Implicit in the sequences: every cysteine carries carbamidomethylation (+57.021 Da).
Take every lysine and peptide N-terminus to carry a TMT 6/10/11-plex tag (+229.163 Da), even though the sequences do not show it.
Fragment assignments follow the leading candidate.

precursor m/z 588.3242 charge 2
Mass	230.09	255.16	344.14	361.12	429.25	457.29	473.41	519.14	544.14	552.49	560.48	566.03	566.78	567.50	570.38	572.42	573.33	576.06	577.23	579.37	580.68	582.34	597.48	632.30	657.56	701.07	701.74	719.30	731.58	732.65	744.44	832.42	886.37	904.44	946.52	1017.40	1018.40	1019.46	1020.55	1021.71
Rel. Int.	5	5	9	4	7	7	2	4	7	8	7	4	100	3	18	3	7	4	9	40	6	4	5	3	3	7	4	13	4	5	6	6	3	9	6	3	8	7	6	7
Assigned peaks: 519.14: y4, 632.30: y5, 719.30: y6, 832.42: y7, 344.14: b1, 457.29: b2, 744.44: b5, 904.44: b6, 255.16: y2-NH3, 886.37: b6-H2O, 429.25: a2, 579.37: precursor-H2O 2+
Best candidate: NISISCPR
Estimated confidence: 0.99
Modifications: only the fixed ones
Theoretical neutral mass: 1174.6331 Da
Share of listed intensity explained: 31%
Backbone bonds with an ion: 6 of 7

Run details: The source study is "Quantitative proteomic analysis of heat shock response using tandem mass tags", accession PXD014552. The material is from Saccharomyces cerevisiae. Sample details: run type: fraction series; method: TMT 2-plex, multinotch SPS-MS3, Orbitrap Fusion; fraction: super-fraction 2. Low-resolution MS/MS; allow 0.5 m/z on fragment masses.